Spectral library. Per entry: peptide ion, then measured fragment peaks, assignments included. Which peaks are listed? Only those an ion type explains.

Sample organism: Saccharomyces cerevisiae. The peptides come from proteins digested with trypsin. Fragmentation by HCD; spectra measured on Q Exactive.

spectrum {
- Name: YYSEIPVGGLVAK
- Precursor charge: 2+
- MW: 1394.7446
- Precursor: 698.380
129.1021	115 <y1-H2O>
136.0755	999 <immonium Y>
147.1122	40 <y1>
169.1334	30 <internal PV-CO>
197.1287	32 <internal PV>
201.1230	36 <y2-NH3>
217.0806	157 <internal SE>
218.1495	30 <y2>
228.1345	27 <internal GGL>
251.1008	26 <internal YS>
299.1386	820 <a2>
311.1713	27 <internal PVGG>
317.2180	31 <y3>
327.1335	276 <b2>
327.2032	29 <internal VGGL>
330.1655	126 <internal SEI>
362.1344	40 <internal YSE-H2O>
380.1445	72 <internal YSE>
396.1548	89 <b3-H2O>
414.1640	72 <b3>
424.2540	143 <internal PVGGL>
493.2278	27 <internal YSEI>
523.3238	150 <internal PVGGLV>
525.1959	179 <b4-H2O>
543.2065	83 <b4>
544.3427	116 <y6>
638.2782	27 <b5-H2O>
740.4649	932 <y8>
853.5497	126 <y9>
982.5867	26 <y10>
1069.6265	335 <y11>
}
Confidence: high, 99%

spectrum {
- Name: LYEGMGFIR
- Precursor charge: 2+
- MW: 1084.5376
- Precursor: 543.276
86.0968	798 <immonium L/I>
120.0804	114 <immonium F>
136.0753	999 <immonium Y>
175.1180	117 <y1>
249.1594	653 <a2>
277.1553	105 <b2>
492.2866	81 <y4>
623.3266	86 <y5>
680.3527	430 <y6>
809.3946	497 <y7>
}
Confidence: high, 99%